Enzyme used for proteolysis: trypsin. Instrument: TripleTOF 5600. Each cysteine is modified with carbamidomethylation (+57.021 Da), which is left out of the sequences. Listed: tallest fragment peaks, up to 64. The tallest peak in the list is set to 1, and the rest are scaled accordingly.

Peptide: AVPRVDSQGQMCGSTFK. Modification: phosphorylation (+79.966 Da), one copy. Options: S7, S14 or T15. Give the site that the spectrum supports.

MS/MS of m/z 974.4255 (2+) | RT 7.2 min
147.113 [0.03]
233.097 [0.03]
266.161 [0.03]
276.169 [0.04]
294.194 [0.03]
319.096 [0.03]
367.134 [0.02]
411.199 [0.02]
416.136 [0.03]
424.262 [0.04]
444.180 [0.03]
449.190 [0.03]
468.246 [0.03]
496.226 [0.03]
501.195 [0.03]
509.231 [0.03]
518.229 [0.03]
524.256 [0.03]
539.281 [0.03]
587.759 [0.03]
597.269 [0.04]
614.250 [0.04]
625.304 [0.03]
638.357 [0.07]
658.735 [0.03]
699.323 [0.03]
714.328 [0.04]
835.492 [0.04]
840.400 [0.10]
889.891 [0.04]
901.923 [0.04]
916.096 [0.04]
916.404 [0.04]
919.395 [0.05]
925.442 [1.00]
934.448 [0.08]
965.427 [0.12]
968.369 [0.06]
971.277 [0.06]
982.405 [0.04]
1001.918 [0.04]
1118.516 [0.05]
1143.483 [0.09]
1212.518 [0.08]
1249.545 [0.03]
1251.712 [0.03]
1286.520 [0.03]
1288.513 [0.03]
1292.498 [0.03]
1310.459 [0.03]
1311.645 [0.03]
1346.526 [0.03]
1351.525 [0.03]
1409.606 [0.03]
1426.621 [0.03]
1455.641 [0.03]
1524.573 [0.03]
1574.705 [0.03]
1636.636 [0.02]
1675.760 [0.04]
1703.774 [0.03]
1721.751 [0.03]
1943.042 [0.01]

Agreement with y5 at 539.281, b10 at 1118.516 and y10 at 1143.483 is found for S7 but not for S14. There is a fit between y5 at 539.281, b10 at 1118.516 and y10 at 1143.483 and S7, and none between y5 at 539.281, b10 at 1118.516 and y10 at 1143.483 and T15. Modification site S7, peptide AVPRVDS[Phospho]QGQMCGSTFK.

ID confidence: 0.99
Assigned peaks: 147.113 -> y1, 539.281 -> y5, 699.323 -> y6, 1143.483 -> y10, 1524.573 -> y13, 424.262 -> b4, 638.357 -> b6, 1118.516 -> b10, 1249.545 -> b11, 276.169 -> y2-H2O, 1212.518 -> y11-H3PO4, 1292.498 -> y11-H2O, 1426.621 -> y13-H3PO4, 840.400 -> y15-H3PO4^2, 916.404 -> b8-NH3, 1455.641 -> b14-H3PO4, 1636.636 -> b15-H2O, 1703.774 -> b16-H3PO4, 925.442 -> precursor-H3PO4^2, 965.427 -> precursor-H2O^2